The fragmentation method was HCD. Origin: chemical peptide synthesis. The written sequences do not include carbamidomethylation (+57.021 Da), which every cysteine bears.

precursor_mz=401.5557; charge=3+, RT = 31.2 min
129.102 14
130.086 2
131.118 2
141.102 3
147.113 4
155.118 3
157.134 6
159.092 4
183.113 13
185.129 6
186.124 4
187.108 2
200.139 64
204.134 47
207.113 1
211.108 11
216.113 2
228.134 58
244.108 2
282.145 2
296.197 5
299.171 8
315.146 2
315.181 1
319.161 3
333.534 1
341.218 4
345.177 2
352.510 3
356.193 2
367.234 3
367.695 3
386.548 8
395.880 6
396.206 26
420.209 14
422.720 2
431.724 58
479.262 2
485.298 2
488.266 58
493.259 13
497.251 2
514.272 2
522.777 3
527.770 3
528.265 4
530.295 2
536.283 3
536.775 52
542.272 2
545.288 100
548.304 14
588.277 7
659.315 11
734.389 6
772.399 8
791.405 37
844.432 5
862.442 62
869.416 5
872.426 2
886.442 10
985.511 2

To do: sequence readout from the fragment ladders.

Given a precursor m/z of 401.5557 and a charge of 3+, the neutral mass equals 1201.645 Da.

The y series is read from the C-terminus and starts from water plus a proton (19.018):
y1 147.113: +128.095 = K
y2 204.134: +57.021 = G
y3 319.161: +115.027 = D
y4 420.209: +101.048 = T
y5 548.304: +128.095 = K
y6 734.389: +186.085 = W
y7 791.405: +57.016 = G
y8 862.442: +71.037 = A
From: last y ion; to: whole peptide (MH+); difference: 340.21 = a gap, not read here

Beginning at a proton (1.007), read the b ions from the N-terminus:
b2 228.134: +227.127 = a gap, perhaps A + R, or L/I + N, or Q + V
b3 341.218: +113.084 = L/I

These steps get as far as <gap 227.127>LAGWKTDGK, leaving the gaps open. Leu and Ile weigh the same, so both are written L.

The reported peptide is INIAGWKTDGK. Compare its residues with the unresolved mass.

- IN: calculated 227.127, observed 227.127
Calculated mass 1201.646 Da; observed 1201.645 Da.

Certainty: 99%
What each peak is:
y_1-H2O 129.102
y_1-NH3 130.086
y_1 147.113
IA-CO internal 157.134
Imm-W 159.092
IA internal 185.129
y_2-H2O 186.124
y_2-NH3 187.108
a_2 200.139
y_2 204.134
b_2-NH3 211.108
GW-CO internal 216.113
b_2 228.134
GW internal 244.108
NIA internal 299.171
AGW internal 315.146
WK internal 315.181
y_3 319.161
b_3 341.218
KTD internal 345.177
NIAG internal 356.193
y_6(2+) 367.695
precursor-NH3(3+) 395.880
y_7(2+) 396.206
y_4 420.209
y_8-H2O(2+) 422.720
y_8(2+) 431.724
y_9-H2O(2+) 479.262
y_9(2+) 488.266
y_5-H2O 530.295
y_10-H2O(2+) 536.283
y_10-NH3(2+) 536.775
y_10(2+) 545.288
y_5 548.304
y_6 734.389
y_7 791.405
y_8-H2O 844.432
y_8 862.442